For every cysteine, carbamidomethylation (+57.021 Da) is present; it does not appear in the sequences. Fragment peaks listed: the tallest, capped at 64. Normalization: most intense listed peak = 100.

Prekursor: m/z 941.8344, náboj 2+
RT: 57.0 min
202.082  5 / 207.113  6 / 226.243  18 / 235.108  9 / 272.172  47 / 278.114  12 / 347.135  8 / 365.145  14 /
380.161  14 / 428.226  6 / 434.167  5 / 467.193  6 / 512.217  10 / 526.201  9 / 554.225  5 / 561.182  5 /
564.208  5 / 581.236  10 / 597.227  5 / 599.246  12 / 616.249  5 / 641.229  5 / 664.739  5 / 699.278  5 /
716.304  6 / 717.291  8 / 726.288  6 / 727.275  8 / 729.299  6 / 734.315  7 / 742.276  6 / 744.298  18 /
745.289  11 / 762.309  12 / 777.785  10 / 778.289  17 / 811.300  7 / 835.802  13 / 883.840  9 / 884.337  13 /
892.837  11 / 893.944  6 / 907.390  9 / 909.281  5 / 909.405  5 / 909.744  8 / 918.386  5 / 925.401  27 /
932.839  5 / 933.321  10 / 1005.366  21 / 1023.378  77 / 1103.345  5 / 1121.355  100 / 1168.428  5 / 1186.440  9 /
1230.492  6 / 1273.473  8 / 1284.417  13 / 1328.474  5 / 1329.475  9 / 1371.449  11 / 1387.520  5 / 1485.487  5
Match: FSYNSYPDS(+79.97)TDSS(+79.97)PR 90%
Molecular formula: C74H105N19O35P2 | Calculated monoisotopic mass: 1881.6496 Da | Precursor error: +2.5 ppm | Intensity explained: 65% | Bonds covered: 10 of 14 | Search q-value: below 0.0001 | Neutral mass: 1881.654 Da
Ion assignments: {"202.08": "internal-NS", "207.11": "a(2)", "235.11": "b(2)", "272.17": "y(2)", "278.11": "internal-YN", "347.14": "internal-SYN-H2O", "365.15": "internal-SYN", "380.16": "b(3)-H2O", "428.23": "y(4)-H3PO4", "512.22": "b(4)", "526.20": "y(4)", "561.18": "y(9) 2+", "581.24": "b(5)-H2O", "599.25": "b(5)", "641.23": "y(5)", "734.32": "a(6)", "742.28": "y(6)", "744.30": "b(6)-H2O", "745.29": "b(6)-NH3", "762.31": "b(6)", "811.30": "y(7)-H3PO4", "892.84": "precursor-H3PO4 2+", "909.28": "y(7)", "933.32": "precursor-NH3 2+", "1023.38": "y(9)-H3PO4", "1103.35": "y(9)-H2O", "1121.36": "y(9)", "1186.44": "y(10)-H3PO4", "1273.47": "y(11)-H3PO4", "1284.42": "y(10)", "1371.45": "y(11)", "1387.52": "y(12)-H3PO4", "1485.49": "y(12)"}

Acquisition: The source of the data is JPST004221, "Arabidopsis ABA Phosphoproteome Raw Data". The sample is from Arabidopsis thaliana. Conditions of this sample: strain: Col-0; genotype: wild type; material: root; treatment: abscisic acid (ABA); dose: 50 µM; time: 0 min; extract: phosphopeptide enrichment (HAMMOC). Protein cleavage by trypsin. Precursors were fragmented using HCD; instrument: Q Exactive.